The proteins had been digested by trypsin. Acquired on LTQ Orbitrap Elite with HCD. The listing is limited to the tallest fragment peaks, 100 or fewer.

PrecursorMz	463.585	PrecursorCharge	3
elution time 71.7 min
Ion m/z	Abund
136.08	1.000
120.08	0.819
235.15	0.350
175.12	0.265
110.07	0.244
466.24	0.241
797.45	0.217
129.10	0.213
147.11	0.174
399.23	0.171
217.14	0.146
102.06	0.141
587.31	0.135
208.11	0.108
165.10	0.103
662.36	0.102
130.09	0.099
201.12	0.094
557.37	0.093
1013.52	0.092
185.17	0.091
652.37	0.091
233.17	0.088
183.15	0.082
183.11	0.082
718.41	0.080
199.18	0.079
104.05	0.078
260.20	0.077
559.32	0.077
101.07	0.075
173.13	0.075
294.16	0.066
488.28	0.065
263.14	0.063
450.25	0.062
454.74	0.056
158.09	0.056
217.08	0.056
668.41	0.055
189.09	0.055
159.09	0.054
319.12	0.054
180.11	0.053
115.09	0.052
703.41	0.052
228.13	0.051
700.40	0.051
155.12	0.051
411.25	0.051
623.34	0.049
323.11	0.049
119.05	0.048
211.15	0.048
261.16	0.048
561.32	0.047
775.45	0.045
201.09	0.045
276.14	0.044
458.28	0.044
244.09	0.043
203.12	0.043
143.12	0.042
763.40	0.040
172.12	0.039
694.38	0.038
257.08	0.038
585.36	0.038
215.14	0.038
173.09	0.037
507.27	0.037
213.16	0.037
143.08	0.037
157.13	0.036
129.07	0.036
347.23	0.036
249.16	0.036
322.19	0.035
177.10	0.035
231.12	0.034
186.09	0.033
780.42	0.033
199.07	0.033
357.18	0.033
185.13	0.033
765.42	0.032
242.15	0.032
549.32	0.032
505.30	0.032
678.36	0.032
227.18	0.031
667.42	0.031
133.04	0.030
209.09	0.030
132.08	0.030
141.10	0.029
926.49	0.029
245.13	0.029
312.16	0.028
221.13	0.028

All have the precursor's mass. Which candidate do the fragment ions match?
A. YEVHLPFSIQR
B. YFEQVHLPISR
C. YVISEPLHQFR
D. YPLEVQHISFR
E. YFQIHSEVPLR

Final answer: C, YVISEPLHQFR. Matching the b and y ions to the spectrum gives 1 for A, 3 for B, 12 for C, 2 for D and 2 for E.

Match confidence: 0.99
Fragment annotation:
175.12  y1
322.19  y2
450.25  y3
587.31  y4
294.16  y4++
700.40  y5
797.45  y6
399.23  y6++
926.49  y7
1013.52  y8
507.27  y8++
263.14  b2
158.09  y1-NH3
780.42  y6-NH3
454.74  y7-H2O++
245.13  b2-H2O
235.15  a2
173.13  int(IS-CO)
183.11  int(IS-H2O)
183.15  int(PL-CO)
185.17  int(VI-CO)
189.09  int(SE-CO)
199.07  int(SE-H2O)
201.12  int(IS)
211.15  int(PL)
213.16  int(VI)
217.08  int(SE)
276.14  int(QF)
101.07  Imm-Q
102.06  Imm-E
110.07  Imm-H
120.08  Imm-F
136.08  Imm-Y